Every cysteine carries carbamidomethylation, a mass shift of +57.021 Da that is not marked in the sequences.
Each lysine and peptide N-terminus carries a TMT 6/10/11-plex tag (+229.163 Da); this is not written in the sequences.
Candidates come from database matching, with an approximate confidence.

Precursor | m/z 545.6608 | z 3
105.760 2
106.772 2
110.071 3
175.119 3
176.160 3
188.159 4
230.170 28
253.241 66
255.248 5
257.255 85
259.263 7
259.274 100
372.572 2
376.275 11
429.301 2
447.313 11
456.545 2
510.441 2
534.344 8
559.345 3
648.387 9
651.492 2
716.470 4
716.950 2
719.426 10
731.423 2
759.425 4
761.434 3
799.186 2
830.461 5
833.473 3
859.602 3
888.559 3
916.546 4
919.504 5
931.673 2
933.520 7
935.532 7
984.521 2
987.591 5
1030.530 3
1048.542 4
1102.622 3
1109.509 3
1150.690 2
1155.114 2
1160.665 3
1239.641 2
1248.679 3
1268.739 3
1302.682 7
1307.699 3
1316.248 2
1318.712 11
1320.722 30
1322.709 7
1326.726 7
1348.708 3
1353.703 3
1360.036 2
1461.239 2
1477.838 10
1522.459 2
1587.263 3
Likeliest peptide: KEAEANSAK
ID confidence: 90%
Chemical formula: C62[13C]12H126N15[15N]3O22
Theoretical neutral mass: 1633.9608 Da
Precursor error: -0.1 ppm
Matched intensity: 20%
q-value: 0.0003
Protein match: Band 7 domain-containing protein (MGAL_10B043190, A0A8B6GGD0)
Measured neutral mass: 1633.961 Da
Explained peaks:
105.760 2 ?
106.772 2 ?
110.071 3 ?
175.119 3 ?
176.160 3 ?
188.159 4 ?
230.170 28 tag ion
253.241 66 ?
255.248 5 ?
257.255 85 ?
259.263 7 ?
259.274 100 ?
372.572 2 ?
376.275 11 y1+
429.301 2 y2-H2O+
447.313 11 y2+
456.545 2 ?
510.441 2 ?
534.344 8 y3+
559.345 3 ?
648.387 9 y4+
651.492 2 ?
716.470 4 b2+
716.950 2 ?
719.426 10 y5+
731.423 2 ?
759.425 4 ?
761.434 3 ?
799.186 2 ?
830.461 5 y6-H2O+
833.473 3 ?
859.602 3 ?
888.559 3 a4+
916.546 4 b4+
919.504 5 y7+
931.673 2 ?
933.520 7 ?
935.532 7 ?
984.521 2 ?
987.591 5 b5+
1030.530 3 y8-H2O+
1048.542 4 y8+
1102.622 3 ?
1109.509 3 ?
1150.690 2 ?
1155.114 2 ?
1160.665 3 ?
1239.641 2 ?
1248.679 3 ?
1268.739 3 ?
1302.682 7 ?
1307.699 3 ?
1316.248 2 ?
1318.712 11 ?
1320.722 30 ?
1322.709 7 ?
1326.726 7 ?
1348.708 3 ?
1353.703 3 ?
1360.036 2 ?
1461.239 2 ?
1477.838 10 ?
1522.459 2 ?
1587.263 3 ?

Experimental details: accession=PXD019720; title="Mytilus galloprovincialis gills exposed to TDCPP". Biological source: Mytilus galloprovincialis. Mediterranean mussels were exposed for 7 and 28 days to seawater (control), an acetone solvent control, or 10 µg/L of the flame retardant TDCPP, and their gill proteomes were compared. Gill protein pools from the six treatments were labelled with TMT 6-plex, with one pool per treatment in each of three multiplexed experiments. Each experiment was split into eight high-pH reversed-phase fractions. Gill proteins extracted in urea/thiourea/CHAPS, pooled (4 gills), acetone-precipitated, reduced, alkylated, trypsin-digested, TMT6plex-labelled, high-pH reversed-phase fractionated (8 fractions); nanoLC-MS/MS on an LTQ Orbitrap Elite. Experimental condition: run type: fraction series; material: gills; mixed conditions: control, solvent control (acetone) and TDCPP 10 µg/L at 7 and 28 days; extract: high pH reversed-phase peptide fraction; fraction: fraction 4. Digested with trypsin. Acquisition instrument: LTQ Orbitrap Elite.